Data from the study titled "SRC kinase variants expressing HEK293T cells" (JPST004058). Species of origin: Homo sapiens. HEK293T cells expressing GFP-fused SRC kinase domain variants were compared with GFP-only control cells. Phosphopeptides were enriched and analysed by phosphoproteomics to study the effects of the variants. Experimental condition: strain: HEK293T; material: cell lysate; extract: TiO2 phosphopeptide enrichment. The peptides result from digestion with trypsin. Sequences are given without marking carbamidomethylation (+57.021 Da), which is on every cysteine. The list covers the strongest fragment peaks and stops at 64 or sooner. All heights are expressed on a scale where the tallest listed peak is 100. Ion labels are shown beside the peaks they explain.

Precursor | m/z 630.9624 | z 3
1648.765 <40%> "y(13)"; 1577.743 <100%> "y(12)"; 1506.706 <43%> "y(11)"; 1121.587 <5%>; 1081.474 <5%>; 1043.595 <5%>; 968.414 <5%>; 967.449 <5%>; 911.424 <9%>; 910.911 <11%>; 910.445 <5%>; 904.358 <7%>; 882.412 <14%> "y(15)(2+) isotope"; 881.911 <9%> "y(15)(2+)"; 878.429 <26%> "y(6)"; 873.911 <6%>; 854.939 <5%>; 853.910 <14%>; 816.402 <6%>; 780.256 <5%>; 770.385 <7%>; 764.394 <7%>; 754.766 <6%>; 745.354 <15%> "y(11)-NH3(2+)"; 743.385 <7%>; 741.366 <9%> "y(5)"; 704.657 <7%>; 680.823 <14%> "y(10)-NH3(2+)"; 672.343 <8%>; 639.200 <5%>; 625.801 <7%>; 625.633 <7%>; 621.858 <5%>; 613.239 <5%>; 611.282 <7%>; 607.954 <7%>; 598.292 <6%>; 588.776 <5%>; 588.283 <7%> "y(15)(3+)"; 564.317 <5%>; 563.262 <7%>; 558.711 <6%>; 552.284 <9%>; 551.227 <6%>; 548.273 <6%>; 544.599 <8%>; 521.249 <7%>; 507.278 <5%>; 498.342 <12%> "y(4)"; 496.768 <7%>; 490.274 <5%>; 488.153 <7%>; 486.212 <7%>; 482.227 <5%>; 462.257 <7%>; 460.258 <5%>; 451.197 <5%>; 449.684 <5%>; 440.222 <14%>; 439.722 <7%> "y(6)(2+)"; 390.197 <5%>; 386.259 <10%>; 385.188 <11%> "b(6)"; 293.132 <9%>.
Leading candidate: AGGGAAEQEELHY[Phospho]IPIR, 90%
Chemical formula: C79H124N23O29P | Theoretical neutral mass: 1889.8673 Da | Precursor error: -1.0 ppm | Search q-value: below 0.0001 | Protein: Serine/threonine-protein kinase Nek9 (NEK9, Q8TD19) | Observed mass: 1889.865 Da | Stretches of unproven order: A1-G2, E7-L11, I14-R17